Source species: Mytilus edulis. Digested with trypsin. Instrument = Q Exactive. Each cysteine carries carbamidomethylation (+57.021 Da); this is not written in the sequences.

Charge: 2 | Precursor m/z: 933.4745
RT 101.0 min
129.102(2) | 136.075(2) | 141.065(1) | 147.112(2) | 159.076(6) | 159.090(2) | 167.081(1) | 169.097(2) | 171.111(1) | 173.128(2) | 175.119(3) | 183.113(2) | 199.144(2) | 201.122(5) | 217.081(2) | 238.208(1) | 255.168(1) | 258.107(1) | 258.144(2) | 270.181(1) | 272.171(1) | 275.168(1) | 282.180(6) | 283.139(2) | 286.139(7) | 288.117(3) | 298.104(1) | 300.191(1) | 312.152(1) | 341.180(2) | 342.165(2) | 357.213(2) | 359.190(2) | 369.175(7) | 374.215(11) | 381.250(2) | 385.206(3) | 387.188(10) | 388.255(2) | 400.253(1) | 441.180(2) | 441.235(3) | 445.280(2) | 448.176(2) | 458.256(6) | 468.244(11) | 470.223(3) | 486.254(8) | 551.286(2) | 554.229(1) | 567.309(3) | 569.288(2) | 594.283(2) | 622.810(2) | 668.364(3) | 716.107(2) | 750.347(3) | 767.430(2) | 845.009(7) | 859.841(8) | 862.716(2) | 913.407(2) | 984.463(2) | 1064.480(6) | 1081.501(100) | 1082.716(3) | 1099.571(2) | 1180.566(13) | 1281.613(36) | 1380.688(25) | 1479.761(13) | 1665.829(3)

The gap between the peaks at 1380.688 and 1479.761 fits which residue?
Observed difference: 99.073. Matching residue: valine (V). Residue mass: 99.068.

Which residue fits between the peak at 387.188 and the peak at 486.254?
The interval measures 99.066 and matches valine (V), residue mass 99.068.

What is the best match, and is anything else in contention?
VTN[Deamidated]AVVTVPAYFNDAQR
P(correct): 98%

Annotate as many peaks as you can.
y9 (1081.501); y11 (1281.613); y12 (1380.688); y10 (1180.566); y13 (1479.761); b5-H2O (468.244); y3 (374.215); b4 (387.188); b5 (486.254); b4-H2O (369.175); int. N[Deamidated]AV (286.139); y9-NH3 (1064.480); int. VVT-H2O (282.180); a5 (458.256); b2 (201.122); int. TN[Deamidated]A (288.117); b7-H2O (668.364); y15 (1665.829); int. N[Deamidated]AVV (385.206); y1 (175.119); y6 (750.347); b6-H2O (567.309); imm(Y) (136.075); y7 (913.407); int. TN[Deamidated] (217.081); b2-H2O (183.113); b8-H2O (767.430); y8 (984.463); int. PA (169.097); b11-NH3 (1099.571); a2 (173.128); int. VV (199.144); a4 (359.190); int. VVT (300.191); int. AVV (270.181); int. AV (171.111)

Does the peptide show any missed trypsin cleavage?
No site was missed.

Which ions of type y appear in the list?
y1, y3, y6, y7, y8, y9, y10, y11, y12, y13 and y15.